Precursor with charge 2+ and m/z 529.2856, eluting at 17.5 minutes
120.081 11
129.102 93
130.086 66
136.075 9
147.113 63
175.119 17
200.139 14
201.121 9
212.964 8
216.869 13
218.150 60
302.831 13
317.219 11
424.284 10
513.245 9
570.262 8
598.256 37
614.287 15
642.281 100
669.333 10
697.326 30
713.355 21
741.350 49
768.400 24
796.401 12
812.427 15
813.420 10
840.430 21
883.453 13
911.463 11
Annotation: y1 +K = 147.113, y2 +A = 218.150, y3 +V = 317.219, b4 = 513.245, b5 +E = 642.281, b6 +V = 741.350, b7 +V = 840.430, b8 +A = 911.463, y1-H2O = 129.102, y1-NH3 = 130.086, y2-H2O = 200.139, y2-NH3 = 201.121, a5 = 614.287, a6 = 713.355, a7 = 812.427
First choice: (+26)-TRDNEVVAK (confidence 0.85) or something else (confidence 0.15)
Mods: an acetaldehyde adduct on the N-terminus
Theoretical neutral mass: 1056.5564 Da
Precursor error: +0.3 ppm
Intensity explained: 71%
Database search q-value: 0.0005
Protein's organism: Proteus mirabilis
Neutral mass: 1056.557 Da

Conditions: The study covers Candida albicans and Proteus mirabilis HI4320. Experimental condition: strain: HI4320; medium: KBM cell culture medium; treatment: none (unconditioned medium); time: 5 h. The protease used was trypsin. What were the spectra measured on? Q Exactive HF.